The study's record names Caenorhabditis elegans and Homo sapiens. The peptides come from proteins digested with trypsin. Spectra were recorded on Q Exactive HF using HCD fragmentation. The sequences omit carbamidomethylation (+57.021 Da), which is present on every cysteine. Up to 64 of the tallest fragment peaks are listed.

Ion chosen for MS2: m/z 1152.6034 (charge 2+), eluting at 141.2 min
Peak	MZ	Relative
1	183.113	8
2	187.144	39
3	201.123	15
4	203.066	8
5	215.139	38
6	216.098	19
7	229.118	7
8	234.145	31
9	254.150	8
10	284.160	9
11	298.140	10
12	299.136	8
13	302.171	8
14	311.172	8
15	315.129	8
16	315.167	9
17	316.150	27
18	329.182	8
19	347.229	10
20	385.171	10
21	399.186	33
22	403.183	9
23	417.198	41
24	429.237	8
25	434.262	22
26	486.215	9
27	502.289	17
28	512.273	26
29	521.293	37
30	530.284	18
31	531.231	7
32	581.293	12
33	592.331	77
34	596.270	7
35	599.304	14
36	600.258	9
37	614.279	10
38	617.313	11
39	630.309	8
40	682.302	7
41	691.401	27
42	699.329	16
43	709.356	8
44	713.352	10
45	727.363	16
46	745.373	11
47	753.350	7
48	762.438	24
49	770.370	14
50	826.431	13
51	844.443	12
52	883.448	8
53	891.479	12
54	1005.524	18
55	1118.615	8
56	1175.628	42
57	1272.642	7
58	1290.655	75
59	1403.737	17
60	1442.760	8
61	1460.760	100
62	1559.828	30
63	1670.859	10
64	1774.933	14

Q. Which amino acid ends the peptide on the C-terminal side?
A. Lysine (K)

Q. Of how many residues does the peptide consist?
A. 23 residues in total.

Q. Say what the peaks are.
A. 183.113 = int. LS-H2O; 187.144 = a2; 201.123 = int. LS; 203.066 = int. SD; 215.139 = b2; 216.098 = int. SQ; 229.118 = int. DL; 234.145 = y2; 284.160 = b3-H2O; 298.140 = int. LSD-H2O; 302.171 = b3; 311.172 = int. LSQ-H2O; 315.129 = int. NEA; 315.167 = int. SQV; 316.150 = int. LSD; 329.182 = int. LSQ; 347.229 = y3; 399.186 = b4-H2O; 403.183 = int. SDLS; 417.198 = b4; 429.237 = int. LSDL; 434.262 = y4; 502.289 = a5; 512.273 = b5-H2O; 521.293 = y5; 530.284 = b5; 592.331 = y6; 599.304 = b6-H2O; 617.313 = b6; 691.401 = y7; 727.363 = b7-H2O; 745.373 = b7; 762.438 = y8; 826.431 = b8-H2O; 844.443 = b8; 883.448 = b9-H2O; 891.479 = y9; 1005.524 = y10; 1118.615 = y11; 1175.628 = y12; 1272.642 = y13-H2O; 1290.655 = y13; 1403.737 = y14; 1442.760 = y15-H2O; 1460.760 = y15; 1559.828 = y16; 1670.859 = y17-NH3; 1774.933 = y18

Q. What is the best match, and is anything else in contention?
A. TLSDLSQVGLN[Deamidated]GLNEAVASSISK [confident]

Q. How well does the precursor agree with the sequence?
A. The mass error is +2.9 ppm, as the calculated m/z is 1152.6001.